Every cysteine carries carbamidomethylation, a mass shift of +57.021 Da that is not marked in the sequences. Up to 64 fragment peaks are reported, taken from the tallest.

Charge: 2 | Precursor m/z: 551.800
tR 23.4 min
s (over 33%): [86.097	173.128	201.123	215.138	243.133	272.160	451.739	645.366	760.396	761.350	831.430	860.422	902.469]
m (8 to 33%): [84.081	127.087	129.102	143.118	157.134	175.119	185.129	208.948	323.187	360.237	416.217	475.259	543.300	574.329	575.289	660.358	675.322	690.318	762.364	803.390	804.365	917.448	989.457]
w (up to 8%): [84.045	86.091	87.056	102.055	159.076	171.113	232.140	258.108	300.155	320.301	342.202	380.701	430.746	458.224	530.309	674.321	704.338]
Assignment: SLAADAVDKGR - confident, 99%
Mods: none
Molecular formula: C45H79N15O17
Calculated monoisotopic mass: 1101.5778 Da
Explained intensity: 60%
Measured neutral mass: 1101.585 Da
Residues whose order the peaks leave open: S1-L2
Interpreted peaks:
* 84.081 = imm(K-NH3)
* 86.097 = imm(L/I)
* 143.118 = internal-AV-CO
* 157.134 = internal-LA-CO
* 171.113 = internal-AV
* 173.128 = a2
* 175.119 = y1
* 185.129 = internal-LA
* 201.123 = b2
* 232.140 = y2
* 258.108 = internal-AAD
* 272.160 = b3
* 323.187 = y6++
* 360.237 = y3
* 380.701 = y7++
* 416.217 = y8++
* 451.739 = y9++
* 458.224 = b5
* 475.259 = y4
* 574.329 = y5
* 645.366 = y6
* 760.396 = y7
* 831.430 = y8
* 902.469 = y9

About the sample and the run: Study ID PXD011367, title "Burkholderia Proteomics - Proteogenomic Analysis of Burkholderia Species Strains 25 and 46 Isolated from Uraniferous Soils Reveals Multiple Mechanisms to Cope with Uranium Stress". Organism(s): Burkholderia sp. H5.7(2011). Recorded for this sample: strain: SRS-46; genome: SAMN08567954; material: cells; treatment: untreated (no uranium); dose: 0 µM uranium; time: 1 day; medium: 4 M medium with 0.04% yeast extract. Proteins were cut into peptides with trypsin. The mass spectrometer used for acquisition was Q Exactive.